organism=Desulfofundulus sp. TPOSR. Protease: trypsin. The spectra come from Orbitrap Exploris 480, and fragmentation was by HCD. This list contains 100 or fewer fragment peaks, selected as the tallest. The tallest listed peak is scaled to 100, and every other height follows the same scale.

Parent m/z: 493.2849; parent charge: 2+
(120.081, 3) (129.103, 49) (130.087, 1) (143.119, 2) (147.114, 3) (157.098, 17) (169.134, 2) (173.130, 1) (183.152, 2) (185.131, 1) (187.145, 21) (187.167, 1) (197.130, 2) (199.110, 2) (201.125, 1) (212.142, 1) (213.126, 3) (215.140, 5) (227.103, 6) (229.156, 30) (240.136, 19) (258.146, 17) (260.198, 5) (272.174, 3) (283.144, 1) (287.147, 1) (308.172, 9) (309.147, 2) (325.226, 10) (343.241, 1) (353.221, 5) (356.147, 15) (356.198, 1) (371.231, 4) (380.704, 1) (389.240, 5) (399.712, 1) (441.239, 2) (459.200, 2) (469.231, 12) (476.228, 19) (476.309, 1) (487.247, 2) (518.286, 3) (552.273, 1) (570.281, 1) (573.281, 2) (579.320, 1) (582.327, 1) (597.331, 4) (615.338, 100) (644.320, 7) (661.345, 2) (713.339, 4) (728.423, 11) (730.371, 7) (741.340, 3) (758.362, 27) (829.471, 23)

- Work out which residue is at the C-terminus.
  Lysine (K).

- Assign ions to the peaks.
  y1 at 147.114; y2 at 260.198; y3 at 389.240; y4 at 518.286; y5 at 615.338; y5^2+ at 308.172; y6 at 728.423; y7 at 829.471; b2 at 157.098; b3 at 258.146; b4 at 371.231; b6 at 597.331; y1-17 at 130.087; y6-17^2+ at 356.198; b3-18 at 240.136; b4-18 at 353.221; b6-18 at 579.320; a2 at 129.103; int(VT-28) at 173.130; int(TI-28) at 187.145; int(TI-18) at 197.130; int(PE-28) at 199.110; int(VT) at 201.125; int(TI) at 215.140; int(PE) at 227.103; int(PEE) at 356.147; int(TIPE) at 441.239; int(IPEE) at 469.231

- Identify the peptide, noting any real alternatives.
  GVTIPEELK (prob. 99%)

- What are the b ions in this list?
  b2, b3, b4 and b6.

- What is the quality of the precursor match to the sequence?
  Expected m/z 493.2819; deviation +6.2 ppm.

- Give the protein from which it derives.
  ABC transporter substrate-binding protein (GFC01_14475, A0A6N7ITR2, Desulfofundulus thermobenzoicus), residues 316 to 324 (other genes whose proteins hold it: 1).

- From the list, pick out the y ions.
  y1, y2, y3, y4, y5, y6 and y7.